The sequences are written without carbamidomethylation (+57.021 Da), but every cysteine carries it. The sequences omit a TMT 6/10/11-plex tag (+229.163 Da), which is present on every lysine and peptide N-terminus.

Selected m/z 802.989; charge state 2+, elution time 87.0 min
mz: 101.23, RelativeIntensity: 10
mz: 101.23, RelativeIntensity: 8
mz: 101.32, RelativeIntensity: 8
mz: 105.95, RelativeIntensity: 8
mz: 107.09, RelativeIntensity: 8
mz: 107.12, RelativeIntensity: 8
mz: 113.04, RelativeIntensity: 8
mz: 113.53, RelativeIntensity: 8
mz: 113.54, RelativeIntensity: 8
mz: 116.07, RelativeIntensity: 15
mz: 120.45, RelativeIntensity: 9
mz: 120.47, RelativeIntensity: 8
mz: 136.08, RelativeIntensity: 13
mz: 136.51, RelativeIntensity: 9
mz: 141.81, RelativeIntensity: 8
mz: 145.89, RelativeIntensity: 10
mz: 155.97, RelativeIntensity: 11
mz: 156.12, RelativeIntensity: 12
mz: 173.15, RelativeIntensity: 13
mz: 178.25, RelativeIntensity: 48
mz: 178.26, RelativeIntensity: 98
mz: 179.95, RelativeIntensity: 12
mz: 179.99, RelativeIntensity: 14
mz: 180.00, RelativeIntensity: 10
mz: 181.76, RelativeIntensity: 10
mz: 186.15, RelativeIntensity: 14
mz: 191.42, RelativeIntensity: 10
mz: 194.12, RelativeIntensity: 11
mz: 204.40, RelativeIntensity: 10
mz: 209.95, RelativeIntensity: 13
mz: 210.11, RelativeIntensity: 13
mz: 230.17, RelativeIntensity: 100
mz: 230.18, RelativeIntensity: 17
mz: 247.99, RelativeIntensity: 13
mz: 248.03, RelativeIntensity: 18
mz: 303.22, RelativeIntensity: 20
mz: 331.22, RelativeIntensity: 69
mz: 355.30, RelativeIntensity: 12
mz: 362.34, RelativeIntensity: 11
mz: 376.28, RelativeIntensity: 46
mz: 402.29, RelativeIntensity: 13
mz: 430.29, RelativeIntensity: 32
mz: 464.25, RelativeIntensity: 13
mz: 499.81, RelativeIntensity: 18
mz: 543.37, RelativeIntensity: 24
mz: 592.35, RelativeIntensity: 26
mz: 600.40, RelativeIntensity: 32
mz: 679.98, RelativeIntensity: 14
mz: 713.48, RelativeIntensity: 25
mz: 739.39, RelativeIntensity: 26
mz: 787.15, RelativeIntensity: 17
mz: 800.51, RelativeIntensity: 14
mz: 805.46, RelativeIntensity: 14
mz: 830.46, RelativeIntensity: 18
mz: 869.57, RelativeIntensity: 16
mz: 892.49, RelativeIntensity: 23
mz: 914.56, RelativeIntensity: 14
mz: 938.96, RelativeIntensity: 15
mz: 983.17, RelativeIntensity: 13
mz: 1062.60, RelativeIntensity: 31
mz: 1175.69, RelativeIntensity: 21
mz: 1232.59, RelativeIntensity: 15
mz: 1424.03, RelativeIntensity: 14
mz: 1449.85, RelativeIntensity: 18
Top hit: TVLGLSNVSQ(+0.98)K
Confidence: very high, 98%
Modified residues: deamidation on Q10
Formula: C65[13C]8H127N15[15N]2O22
Calculated monoisotopic mass: 1603.9551 Da
Source protein: Dihydropteroate synthase DHPS (Dhaf_2792, B8FX97)
Location: 195-205
Species: Desulfitobacterium hafniense
Interpreted peaks: 376.28 is y1+, 592.35 is y3+, 805.46 is y5+, 892.49 is y6+, 1062.60 is y8+, 1175.69 is y9+, 331.22 is b1+, 430.29 is b2+, 543.37 is b3+, 600.40 is b4+, 713.48 is b5+, 800.51 is b6+, 914.56 is b7+, 303.22 is a1+, 402.29 is a2+, 230.17 is tag ion

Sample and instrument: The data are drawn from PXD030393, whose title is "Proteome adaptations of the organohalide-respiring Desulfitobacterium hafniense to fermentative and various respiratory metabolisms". Organism: Desulfitobacterium hafniense DCB-2. Experimental condition: strain: DCB-2; material: cells; extract: OFF-Gel peptide fraction; fraction: 06. Proteins were digested with trypsin. MS instrument: Orbitrap Fusion Lumos | fragmentation: HCD.